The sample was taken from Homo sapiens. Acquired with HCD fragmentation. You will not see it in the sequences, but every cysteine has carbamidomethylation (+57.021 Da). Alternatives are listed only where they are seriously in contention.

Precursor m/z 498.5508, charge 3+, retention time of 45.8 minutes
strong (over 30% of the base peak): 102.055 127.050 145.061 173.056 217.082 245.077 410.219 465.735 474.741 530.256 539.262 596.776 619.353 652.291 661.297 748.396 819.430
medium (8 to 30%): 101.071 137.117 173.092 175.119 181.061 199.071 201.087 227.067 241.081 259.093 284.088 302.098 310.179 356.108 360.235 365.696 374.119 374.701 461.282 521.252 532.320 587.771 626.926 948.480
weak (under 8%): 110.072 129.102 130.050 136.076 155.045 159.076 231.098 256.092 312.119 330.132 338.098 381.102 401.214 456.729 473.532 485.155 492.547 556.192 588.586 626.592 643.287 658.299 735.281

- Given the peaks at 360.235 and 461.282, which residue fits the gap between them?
  The gap comes to 101.047. The residue that fits is threonine (T), residue mass 101.048.

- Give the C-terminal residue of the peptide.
  R, arginine.

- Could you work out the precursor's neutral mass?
  1492.631 Da, i.e. (m/z − 1.00728) × 3.

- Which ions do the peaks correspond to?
  175.12 -> y1 +R; 360.24 -> y3 +GK; 461.28 -> y4 +T; 532.32 -> y5 +A; 619.35 -> y6 +S; 310.18 -> y6²⁺; 748.40 -> y7 +E; 374.70 -> y7²⁺; 819.43 -> y8 +A; 410.22 -> y8²⁺; 948.48 -> y9 +E; 474.74 -> y9²⁺; 539.26 -> y10²⁺ +E; 596.78 -> y11²⁺ +D; 661.30 -> y12²⁺ +E; 173.06 -> b2 +GD; 302.10 -> b3 +E; 365.70 -> y7-H2O²⁺; 401.21 -> y8-H2O²⁺; 465.74 -> y9-H2O²⁺; 530.26 -> y10-H2O²⁺; 587.77 -> y11-H2O²⁺; 652.29 -> y12-H2O²⁺; 155.05 -> b2-H2O; 284.09 -> b3-H2O; 145.06 -> a2; 492.55 -> precursor-H2O³⁺; 159.08 -> int(SA); 173.09 -> int(AT); 199.07 -> int(ES-H2O); 201.09 -> int(EA); 217.08 -> int(ES); 227.07 -> int(DE-H2O); 231.10 -> int(EE-CO); 241.08 -> int(EE-H2O); 245.08 -> int(DE); 259.09 -> int(EE); 312.12 -> int(EEA-H2O); 330.13 -> int(EEA); 356.11 -> int(EDE-H2O); 374.12 -> int(EDE); 102.06 -> Imm-E

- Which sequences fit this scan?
  #1 GDEDEEAESATGKR: 0.99

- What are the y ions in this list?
  y1, y3, y4, y5, y6, y7, y8, y9, y10, y11 and y12.

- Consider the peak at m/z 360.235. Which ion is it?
  At m/z 360.235: y3, corresponding to the last 3 residues (GKR), charge 1+.

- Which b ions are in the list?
  b2 and b3.

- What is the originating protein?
  Prothymosin alpha (PTMA, P06454), residues 77 to 90.